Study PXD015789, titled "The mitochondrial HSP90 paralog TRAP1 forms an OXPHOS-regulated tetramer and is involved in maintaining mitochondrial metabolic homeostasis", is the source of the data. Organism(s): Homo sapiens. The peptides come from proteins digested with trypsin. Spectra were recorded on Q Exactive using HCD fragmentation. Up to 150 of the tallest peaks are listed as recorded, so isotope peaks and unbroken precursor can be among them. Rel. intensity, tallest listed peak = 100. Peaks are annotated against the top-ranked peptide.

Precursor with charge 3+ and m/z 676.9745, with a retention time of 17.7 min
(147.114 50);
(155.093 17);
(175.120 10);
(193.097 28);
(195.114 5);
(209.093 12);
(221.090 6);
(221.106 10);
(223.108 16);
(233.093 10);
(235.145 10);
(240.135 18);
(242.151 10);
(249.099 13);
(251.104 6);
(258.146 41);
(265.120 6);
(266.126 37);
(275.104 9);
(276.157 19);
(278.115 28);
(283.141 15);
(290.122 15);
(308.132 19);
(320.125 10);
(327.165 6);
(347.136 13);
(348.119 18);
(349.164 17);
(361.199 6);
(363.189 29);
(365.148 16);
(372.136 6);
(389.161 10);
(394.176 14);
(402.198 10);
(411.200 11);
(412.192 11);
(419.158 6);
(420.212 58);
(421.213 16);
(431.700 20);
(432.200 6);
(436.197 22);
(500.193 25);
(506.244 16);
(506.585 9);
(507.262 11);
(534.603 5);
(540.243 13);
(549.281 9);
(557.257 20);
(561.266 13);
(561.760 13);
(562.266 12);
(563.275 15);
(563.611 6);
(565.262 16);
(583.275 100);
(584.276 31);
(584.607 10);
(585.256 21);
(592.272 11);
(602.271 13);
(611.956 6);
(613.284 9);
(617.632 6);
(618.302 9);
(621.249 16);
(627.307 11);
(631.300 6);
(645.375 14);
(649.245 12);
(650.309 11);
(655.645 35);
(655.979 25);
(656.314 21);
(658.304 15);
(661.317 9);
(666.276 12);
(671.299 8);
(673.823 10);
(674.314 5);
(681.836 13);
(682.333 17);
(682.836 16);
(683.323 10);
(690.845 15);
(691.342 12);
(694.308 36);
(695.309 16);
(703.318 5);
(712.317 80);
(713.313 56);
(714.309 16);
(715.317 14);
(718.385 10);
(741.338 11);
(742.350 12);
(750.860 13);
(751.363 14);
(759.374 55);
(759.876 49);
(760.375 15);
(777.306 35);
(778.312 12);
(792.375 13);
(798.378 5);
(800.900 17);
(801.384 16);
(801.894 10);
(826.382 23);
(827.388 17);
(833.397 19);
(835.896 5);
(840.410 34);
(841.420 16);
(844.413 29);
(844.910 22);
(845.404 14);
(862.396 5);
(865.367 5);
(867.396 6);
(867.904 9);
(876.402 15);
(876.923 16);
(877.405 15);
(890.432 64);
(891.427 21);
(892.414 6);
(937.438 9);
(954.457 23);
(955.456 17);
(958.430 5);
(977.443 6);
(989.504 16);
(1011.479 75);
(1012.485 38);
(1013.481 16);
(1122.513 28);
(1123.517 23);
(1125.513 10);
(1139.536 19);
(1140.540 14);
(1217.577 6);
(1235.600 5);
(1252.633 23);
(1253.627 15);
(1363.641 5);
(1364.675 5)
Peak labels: 147.11 y1 | 223.11 int(YS-CO) | 233.09 int(YS-H2O) | 242.15 int(QL) | 251.10 int(YS) | 258.15 y2-H2O | 266.13 int(HQ) | 276.16 y2 | 278.12 b3 | 347.14 b4-H2O | 363.19 y3 | 365.15 b4 | 372.14 int(SM[+15.9949]H) | 402.20 y4-H2O | 412.19 y7-NH3 2+ | 420.21 y4 | 421.21 int(KEY) | 500.19 int(SM[+15.9949]HQ) | 506.24 y9 2+ | 561.27 y10-H2O 2+ | 561.76 y10-NH3 2+ | 562.27 y10-NH3 2+ iso1 | 565.26 y5-H2O | 583.28 y5 | 584.28 y5 iso1 | 584.61 y15 3+ | 618.30 y11-NH3 2+ | 621.25 a6 | 649.25 b6 | 655.65 p-CH4SO 3+ | 655.98 p-CH4SO 3+ iso1 | 656.31 p-CH4SO 3+ iso2 | 671.30 p-NH3 3+ | 681.84 y12-H2O 2+ | 682.33 y12-NH3 2+ | 682.84 y12-NH3 2+ iso1 | 690.85 y12 2+ | 691.34 y12 2+ iso1 | 694.31 y6-H2O | 695.31 y6-H2O iso1 | 712.32 y6 | 750.86 y13-NH3 2+ | 751.36 y13-NH3 2+ iso1 | 759.37 y13 2+ | 759.88 y13 2+ iso1 | 760.38 y13 2+ iso2 | 777.31 b7 | 778.31 b7 iso1 | 840.41 y7 | 841.42 y7 iso1 | 844.41 y15-CH4SO 2+ | 844.91 y15-CH4SO 2+ iso1 | 867.40 y15-H2O 2+ | 867.90 y15-NH3 2+ | 876.40 y15 2+ | 937.44 y8-NH3 | 954.46 y8 | 955.46 y8 iso1 | 977.44 y17-H2O 2+ | 1011.48 y9 | 1012.49 y9 iso1 | 1013.48 y9 iso2 | 1122.51 y10-NH3 | 1123.52 y10-NH3 iso1 | 1125.51 b11-CH4SO | 1139.54 y10 | 1140.54 y10 iso1 | 1235.60 y11-NH3 | 1252.63 y11 | 1253.63 y11 iso1
Likeliest peptide: GGYSM[+15.9949]HQLQGNKEYGSEK (0.98)
Mods: oxidation on M5
Chemical formula: C85H129N25O31S
Error: +0.5 ppm
Share of listed intensity explained: 61%
Taxon: Homo sapiens
Residues whose order the peaks leave open: G1-Y3